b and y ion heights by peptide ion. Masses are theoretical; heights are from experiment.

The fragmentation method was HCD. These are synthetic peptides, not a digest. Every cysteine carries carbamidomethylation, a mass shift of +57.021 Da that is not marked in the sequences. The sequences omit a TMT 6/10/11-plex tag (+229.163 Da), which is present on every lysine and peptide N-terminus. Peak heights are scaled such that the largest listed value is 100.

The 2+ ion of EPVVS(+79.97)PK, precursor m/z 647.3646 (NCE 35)
359.213 76 b1
376.276 19 y1
456.266 4 b2
468.262 5 y6 2+
473.328 100 y2
555.334 12 b3
654.402 11 b4
935.516 7 y6

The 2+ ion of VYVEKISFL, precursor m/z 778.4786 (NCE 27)
279.170 2 y2
329.239 64 b1
492.302 19 b2
539.339 27 b5 2+
591.370 16 b3
595.881 89 b6 2+
639.397 77 b7 2+
712.931 100 b8 2+
720.413 17 b4
836.544 14 y5
965.587 11 y6
1064.655 11 y7
1077.671 3 b5
1190.755 3 b6
1227.719 34 y8

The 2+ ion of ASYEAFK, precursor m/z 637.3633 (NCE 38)
301.207 87 b1
376.276 99 y1
388.239 69 b2
523.344 57 y2
551.303 40 b3
594.381 73 y3
680.345 100 b4
723.424 39 y4
751.382 69 b5
886.487 20 y5
898.451 28 b6
973.519 38 y6

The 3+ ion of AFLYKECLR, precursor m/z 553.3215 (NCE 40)
175.119 100 y1
288.203 15 y2
301.207 61 b1
467.771 4 y5 2+
541.344 57 b5 2+
549.302 12 y6 2+
561.360 69 b3
577.276 17 y4
605.865 62 b6 2+
679.379 26 y8 2+
685.881 25 b7 2+
724.423 24 b4
742.423 23 b8 2+
934.534 9 y5
1097.598 13 y6
1210.682 7 y7
1357.750 3 y8

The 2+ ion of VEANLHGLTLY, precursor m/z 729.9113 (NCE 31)
182.081 1 y1
295.165 3 y2
329.239 3 b1
447.256 39 b6 2+
458.281 5 b2
475.766 100 b7 2+
529.318 3 b3
532.309 41 b8 2+
582.832 32 b9 2+
639.374 10 b10 2+
643.361 34 b4
703.377 6 y6
756.445 66 b5
893.504 18 b6
950.526 6 b7
1063.610 2 b8

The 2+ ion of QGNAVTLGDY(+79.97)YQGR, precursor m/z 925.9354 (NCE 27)
175.119 27 y1
232.140 32 y2
358.229 65 b1
415.250 12 b2
523.262 8 y4
529.293 30 b3
600.330 39 b4
699.399 90 b5
766.292 100 y5
800.446 36 b6
913.530 57 b7
938.340 53 y7
970.552 9 b8
1051.424 28 y8
1085.579 81 b9
1152.472 60 y9
1251.541 16 y10
1322.578 11 y11
1491.672 10 b11
1493.642 34 y13
1619.730 11 b12

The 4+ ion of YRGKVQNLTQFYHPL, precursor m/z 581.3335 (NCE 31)
229.155 100 y2
366.214 3 y3
435.599 2 b7 3+
473.294 4 b8 3+
506.977 5 b9 3+
549.335 4 b2
549.663 23 b10 3+
598.686 48 b11 3+
644.034 13 y14 3+
652.896 2 b7 2+
653.040 44 b12 3+
676.345 1 y5
698.727 29 b13 3+
709.438 1 b8 2+
759.961 3 b9 2+
804.404 2 y6
823.991 10 b10 2+
897.525 19 b11 2+
905.452 2 y7
965.547 5 y14 2+
979.057 27 b12 2+

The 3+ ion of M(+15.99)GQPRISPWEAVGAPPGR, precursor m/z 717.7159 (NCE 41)
175.119 83 y1
232.140 7 y2
329.193 18 y3
408.223 13 b5 2+
426.246 100 y4
497.283 22 y5
554.305 84 y6
562.286 21 b3
649.847 13 b9 2+
653.373 32 y7
714.369 15 b10 2+
724.410 68 y8
749.887 11 b11 2+
795.431 35 y15 2+
799.422 9 b12 2+
827.932 11 b13 2+
853.453 40 y9
859.460 13 y16 2+
887.971 80 y17 2+
1039.532 10 y10
1136.585 40 y11
1223.617 18 y12
1336.701 9 y13

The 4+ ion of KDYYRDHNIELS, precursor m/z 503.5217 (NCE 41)
106.050 44 y1
110.071 35 Imm-H
219.134 14 y2
294.218 6 b1 2+
351.731 67 b2 2+
395.566 5 b5 3+
433.263 8 b3 2+
433.908 84 b6 3+
479.594 55 b7 3+
514.794 5 b4 2+
517.609 100 b8 3+
555.303 14 b9 3+
587.428 2 b1
592.845 5 b5 2+
650.359 26 b6 2+
702.455 8 b2
718.888 9 b7 2+
775.909 23 b8 2+

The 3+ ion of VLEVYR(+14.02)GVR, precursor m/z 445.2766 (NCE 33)
175.119 60 y1
251.166 2 y4 2+
274.187 3 y2
329.239 35 b1
331.209 46 y3
382.232 68 y6 2+
442.323 42 b2
502.311 7 b6 2+
503.296 21 y8 2+
530.821 13 b7 2+
571.365 100 b3
580.355 25 b8 2+
670.434 37 b4
833.497 7 b5

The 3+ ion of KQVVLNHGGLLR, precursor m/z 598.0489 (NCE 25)
175.119 56 y1
294.218 21 b1 2+
326.698 18 y6 2+
358.247 15 b2 2+
383.720 16 y7 2+
407.781 77 b3 2+
457.315 100 b4 2+
458.309 8 y4
513.857 81 b5 2+
515.330 35 y5
570.879 68 b6 2+
639.408 42 b7 2+
652.389 27 y6
752.972 29 b10 2+
766.432 42 y7
809.514 35 b11 2+
814.555 11 b3
879.516 39 y8
978.584 27 y9